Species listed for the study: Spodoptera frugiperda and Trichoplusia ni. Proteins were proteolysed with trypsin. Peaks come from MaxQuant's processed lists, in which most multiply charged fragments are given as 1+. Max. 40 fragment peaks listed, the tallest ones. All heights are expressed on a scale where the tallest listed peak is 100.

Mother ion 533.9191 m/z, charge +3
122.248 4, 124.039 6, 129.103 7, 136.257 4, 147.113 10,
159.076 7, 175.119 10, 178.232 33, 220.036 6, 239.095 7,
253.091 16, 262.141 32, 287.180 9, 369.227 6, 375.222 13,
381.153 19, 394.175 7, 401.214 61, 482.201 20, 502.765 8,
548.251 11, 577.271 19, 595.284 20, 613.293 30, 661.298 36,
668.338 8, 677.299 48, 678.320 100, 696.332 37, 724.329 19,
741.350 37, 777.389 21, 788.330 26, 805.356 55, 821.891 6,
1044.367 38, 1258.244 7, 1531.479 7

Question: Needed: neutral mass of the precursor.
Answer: The neutral mass is 1598.735 Da, from (m/z − 1.00728) × 3.

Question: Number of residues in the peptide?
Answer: The peptide has 13 residues.

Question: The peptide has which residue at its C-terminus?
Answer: Arginine (R).

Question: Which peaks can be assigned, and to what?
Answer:
y1+ +R: 175.119
y3+ +PE: 401.214
y4+ +M[+15.9949]: 548.251
y5+ +E: 677.299
y6+ +Q: 805.356
b2+ +DH: 253.091
b3+ +Q: 381.153
b4+ +T: 482.201
b5+ +L: 595.284
b6+ +T: 696.332
y5-CH4SO+: 613.293
y6-CH4SO+: 741.350
y6-NH3+: 788.330
y6-H2O++: 394.175
b5-H2O+: 577.271
b6-H2O+: 678.320
b7-H2O+: 777.389
a6+: 668.338

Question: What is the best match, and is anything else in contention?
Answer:
1. DHQTLTVQEM[+15.9949]PER (0.99)

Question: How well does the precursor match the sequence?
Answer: The error is -0.2 ppm relative to the theoretical m/z of 533.9192.

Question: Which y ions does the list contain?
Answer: y1, y3, y4, y5 and y6.